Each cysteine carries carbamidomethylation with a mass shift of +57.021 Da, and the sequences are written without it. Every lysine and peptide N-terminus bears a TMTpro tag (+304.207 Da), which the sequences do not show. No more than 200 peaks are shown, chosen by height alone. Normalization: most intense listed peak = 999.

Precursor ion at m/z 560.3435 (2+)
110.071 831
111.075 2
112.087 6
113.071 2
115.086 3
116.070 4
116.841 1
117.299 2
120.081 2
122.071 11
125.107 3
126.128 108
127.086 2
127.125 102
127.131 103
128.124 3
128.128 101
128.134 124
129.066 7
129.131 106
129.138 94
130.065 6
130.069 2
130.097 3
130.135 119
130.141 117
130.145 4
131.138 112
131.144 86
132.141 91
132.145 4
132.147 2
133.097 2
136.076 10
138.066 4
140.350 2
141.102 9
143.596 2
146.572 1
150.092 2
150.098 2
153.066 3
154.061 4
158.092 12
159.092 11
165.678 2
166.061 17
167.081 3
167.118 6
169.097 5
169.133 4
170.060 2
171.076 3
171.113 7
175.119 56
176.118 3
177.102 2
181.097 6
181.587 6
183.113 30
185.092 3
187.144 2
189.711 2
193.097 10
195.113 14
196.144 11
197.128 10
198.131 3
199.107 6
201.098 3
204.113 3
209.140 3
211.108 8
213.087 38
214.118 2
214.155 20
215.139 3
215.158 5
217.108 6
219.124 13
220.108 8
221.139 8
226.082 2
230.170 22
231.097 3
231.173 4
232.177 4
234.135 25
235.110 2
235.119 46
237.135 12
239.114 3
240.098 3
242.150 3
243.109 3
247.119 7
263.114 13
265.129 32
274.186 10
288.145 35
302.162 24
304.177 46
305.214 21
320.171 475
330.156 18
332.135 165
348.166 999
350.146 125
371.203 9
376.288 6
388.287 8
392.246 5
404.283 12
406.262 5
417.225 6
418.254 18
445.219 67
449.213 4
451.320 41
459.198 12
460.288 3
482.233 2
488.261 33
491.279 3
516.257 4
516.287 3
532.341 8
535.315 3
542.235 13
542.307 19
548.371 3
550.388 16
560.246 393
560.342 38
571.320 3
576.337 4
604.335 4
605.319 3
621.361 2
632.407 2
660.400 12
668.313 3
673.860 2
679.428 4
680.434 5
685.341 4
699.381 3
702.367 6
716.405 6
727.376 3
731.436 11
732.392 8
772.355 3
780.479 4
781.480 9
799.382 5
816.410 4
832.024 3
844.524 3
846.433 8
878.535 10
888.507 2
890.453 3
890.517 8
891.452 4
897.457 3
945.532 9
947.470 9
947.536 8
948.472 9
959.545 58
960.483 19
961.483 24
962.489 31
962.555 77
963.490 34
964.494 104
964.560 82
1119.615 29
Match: VQQALTR (90%)
Modifications: only the fixed ones; Formula: C42[13C]7H87N13[15N]2O14; Backbone bonds with an ion: 6 of 6; From protein: Centrosomal protein of 170 kDa protein B (Cep170b, Q80U49); Protein positions: 1092-1098; Protein's organism: Mus musculus; Measured neutral mass: 1118.672 Da
Assigned peaks: 112.087 (imm(R-17)), 126.128 (reporter ion), 127.125 (reporter ion), 127.131 (reporter ion), 128.124 (reporter ion), 128.128 (reporter ion), 128.134 (reporter ion), 129.131 (reporter ion), 129.138 (reporter ion), 130.135 (reporter ion), 130.141 (reporter ion), 130.145 (reporter ion), 131.138 (reporter ion), 131.144 (reporter ion), 132.141 (reporter ion), 132.145 (reporter ion), 132.147 (reporter ion), 158.092 (y1-17), 175.119 (y1), 305.214 (intact tag), 376.288 (a1), 404.283 (b1), 460.288 (y4), 532.341 (b2), 560.342 (prec^2+), 571.320 (y5-17), 632.407 (a3), 660.400 (b3), 699.381 (y6-17), 716.405 (y6), 731.436 (b4), 844.524 (b5)

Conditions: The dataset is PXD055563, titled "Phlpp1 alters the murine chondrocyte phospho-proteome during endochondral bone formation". The sample under study is from Mus musculus. Experimental condition: material: chondrocytes; extract: total protein (unenriched); fraction: 04. Proteolysis was carried out with trypsin. Spectra from Orbitrap Fusion Lumos.